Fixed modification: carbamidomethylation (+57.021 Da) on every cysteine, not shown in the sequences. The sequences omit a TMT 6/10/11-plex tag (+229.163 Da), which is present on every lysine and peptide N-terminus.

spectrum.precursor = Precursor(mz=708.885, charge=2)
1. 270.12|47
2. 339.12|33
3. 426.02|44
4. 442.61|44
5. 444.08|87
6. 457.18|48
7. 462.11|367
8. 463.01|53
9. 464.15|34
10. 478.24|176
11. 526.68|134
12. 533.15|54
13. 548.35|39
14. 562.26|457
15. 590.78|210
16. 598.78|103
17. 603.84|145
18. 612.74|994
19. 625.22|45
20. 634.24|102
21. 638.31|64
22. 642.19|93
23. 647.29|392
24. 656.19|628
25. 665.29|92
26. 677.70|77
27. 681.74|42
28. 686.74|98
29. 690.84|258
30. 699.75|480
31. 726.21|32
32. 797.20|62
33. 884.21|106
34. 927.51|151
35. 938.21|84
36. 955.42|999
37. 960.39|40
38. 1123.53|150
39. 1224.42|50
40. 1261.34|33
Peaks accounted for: {"y5": 462.11, "y6": 533.15, "y11": 960.39, "b2": 457.18, "b4": 625.22, "b5": 726.21, "b6": 797.20, "b7": 884.21, "b7²⁺": 442.61, "b8": 955.42, "b8²⁺": 478.24, "b9²⁺": 526.68, "b10": 1123.53, "b10²⁺": 562.26, "b11": 1224.42, "b11²⁺": 612.74, "b12²⁺": 656.19, "y5-H2O": 444.08, "b8-NH3": 938.21, "b11-H2O²⁺": 603.84, "p-H2O²⁺": 699.75, "y5+i": 463.01}
Peptide call: ARPATASAPATSS
Confidence in the match: very high, 99%
PTMs: only the fixed ones; Calculated mass: 1415.7571 Da; Matched intensity: 73%; Cleavages seen: 10 of 12; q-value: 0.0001; Protein: Non-structural maintenance of chromosomes element 3 homolog (Nsmce3, Q9CPR8); Protein positions: 267-279; Species: Mus musculus; Precursor neutral mass: 1415.755 Da

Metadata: The sample was sourced from Mus musculus. The enzyme used for digestion was trypsin. The method of fragmentation was CID. Fragment tolerance: 0.5 m/z.